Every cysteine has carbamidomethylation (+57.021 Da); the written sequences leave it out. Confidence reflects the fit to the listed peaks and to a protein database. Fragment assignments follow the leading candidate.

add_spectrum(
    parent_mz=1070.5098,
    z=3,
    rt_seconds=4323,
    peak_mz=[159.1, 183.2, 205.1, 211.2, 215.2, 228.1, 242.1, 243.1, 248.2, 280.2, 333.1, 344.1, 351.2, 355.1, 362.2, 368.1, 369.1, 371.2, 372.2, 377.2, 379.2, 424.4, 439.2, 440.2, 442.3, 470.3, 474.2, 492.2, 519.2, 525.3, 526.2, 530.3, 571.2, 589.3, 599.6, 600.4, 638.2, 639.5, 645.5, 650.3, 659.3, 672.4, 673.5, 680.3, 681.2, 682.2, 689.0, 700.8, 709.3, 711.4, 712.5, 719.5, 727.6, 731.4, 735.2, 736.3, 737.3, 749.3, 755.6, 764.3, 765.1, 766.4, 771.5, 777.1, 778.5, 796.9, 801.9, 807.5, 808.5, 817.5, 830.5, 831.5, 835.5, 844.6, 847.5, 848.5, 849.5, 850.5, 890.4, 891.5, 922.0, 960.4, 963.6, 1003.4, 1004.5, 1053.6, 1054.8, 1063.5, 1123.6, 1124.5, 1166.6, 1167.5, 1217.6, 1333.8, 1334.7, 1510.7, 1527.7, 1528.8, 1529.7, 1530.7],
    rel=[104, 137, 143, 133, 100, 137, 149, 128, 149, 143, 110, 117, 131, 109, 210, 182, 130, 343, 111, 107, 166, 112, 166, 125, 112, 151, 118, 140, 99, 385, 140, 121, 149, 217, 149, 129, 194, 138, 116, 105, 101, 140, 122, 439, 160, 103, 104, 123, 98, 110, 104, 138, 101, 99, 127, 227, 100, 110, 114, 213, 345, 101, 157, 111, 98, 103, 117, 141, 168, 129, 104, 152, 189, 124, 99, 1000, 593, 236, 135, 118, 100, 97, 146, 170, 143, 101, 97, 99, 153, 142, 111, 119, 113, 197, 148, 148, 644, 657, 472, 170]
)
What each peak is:
- 215.2: a2
- 248.2: y2
- 362.2: y3
- 371.2: b3
- 372.2: b3+i
- 442.3: a4
- 470.3: b4
- 525.3: y4
- 526.2: y4+i
- 638.2: y5
- 830.5: y7-18 or b7-18
- 831.5: y7-17
- 848.5: y7
- 849.5: y7+i
- 890.4: b16(2+)
- 963.6: y8
- 1123.6: y9
- 1510.7: y13-17
- 1527.7: y13
- 1528.8: y13+i
Assignment: LEQVCFAPLSAYGM[Oxidation]VPGSYCDPLLYNTK
Confidence in the match: 90%
Chemical formula: C144H217N33O44S3
Cleavages seen: 11 of 27
Precursor neutral mass: 3208.508 Da
Order not shown by the fragments: L1-Q3, C5-V15, G17-Y19, P22-L23, T27-K28

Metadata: Sample from Trypanosoma brucei. Sample details: strain: procyclic form 29-13; material: mitochondrial extract; extract: streptavidin pulldown of biotinylated proteins; genotype: RESC8-TurboID, RESC14 RNAi. Digestion was done with trypsin. Instrument: Orbitrap Fusion Lumos, HCD. Fragments were measured at unit resolution, so match them within 0.5 m/z.